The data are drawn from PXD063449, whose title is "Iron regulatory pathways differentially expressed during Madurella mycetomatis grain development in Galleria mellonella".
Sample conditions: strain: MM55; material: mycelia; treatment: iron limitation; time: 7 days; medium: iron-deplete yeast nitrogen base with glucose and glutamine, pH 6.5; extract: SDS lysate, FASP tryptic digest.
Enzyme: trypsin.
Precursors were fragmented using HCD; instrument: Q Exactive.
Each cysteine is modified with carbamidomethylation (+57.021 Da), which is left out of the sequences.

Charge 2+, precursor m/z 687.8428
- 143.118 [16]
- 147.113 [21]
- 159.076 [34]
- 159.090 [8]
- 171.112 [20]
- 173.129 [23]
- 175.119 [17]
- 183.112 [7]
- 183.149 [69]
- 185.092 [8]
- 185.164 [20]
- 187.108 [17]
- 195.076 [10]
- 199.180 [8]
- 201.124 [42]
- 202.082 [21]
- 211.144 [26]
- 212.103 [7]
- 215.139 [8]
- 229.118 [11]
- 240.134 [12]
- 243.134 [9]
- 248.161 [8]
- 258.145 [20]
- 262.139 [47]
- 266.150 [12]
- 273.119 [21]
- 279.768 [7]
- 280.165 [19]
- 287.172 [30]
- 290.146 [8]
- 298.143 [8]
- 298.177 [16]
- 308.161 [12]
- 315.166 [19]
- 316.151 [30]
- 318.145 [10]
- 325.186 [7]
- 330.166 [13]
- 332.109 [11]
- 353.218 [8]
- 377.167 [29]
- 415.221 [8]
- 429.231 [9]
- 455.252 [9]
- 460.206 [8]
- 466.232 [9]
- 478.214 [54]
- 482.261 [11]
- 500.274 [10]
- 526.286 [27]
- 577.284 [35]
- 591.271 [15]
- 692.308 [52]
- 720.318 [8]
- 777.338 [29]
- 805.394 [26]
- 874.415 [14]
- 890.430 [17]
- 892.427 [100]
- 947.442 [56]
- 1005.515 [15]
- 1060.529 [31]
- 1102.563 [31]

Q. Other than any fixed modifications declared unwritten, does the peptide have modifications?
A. None to report.

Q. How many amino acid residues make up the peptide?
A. The peptide has 13 residues.

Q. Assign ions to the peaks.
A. 147.113 [y1]; 159.076 [b2]; 262.139 [y2]; 273.119 [b3]; 280.165 [internal PIS-18]; 298.177 [internal PIS]; 316.151 [internal SLD]; 325.186 [internal NPI]; 332.109 [internal TDD]; 377.167 [y3]; 415.221 [internal SLDV]; 460.206 [y4-18]; 466.232 [b5-17]; 478.214 [y4]; 526.286 [internal PISLD]; 577.284 [y5]; 692.308 [y6]; 805.394 [y7]; 874.415 [y8-18]; 892.427 [y8]; 1005.515 [y9]; 1102.563 [y10]

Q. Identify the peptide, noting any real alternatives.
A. SANPISLDVTDDK, 0.99

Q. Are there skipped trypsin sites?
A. Missed cleavages: none.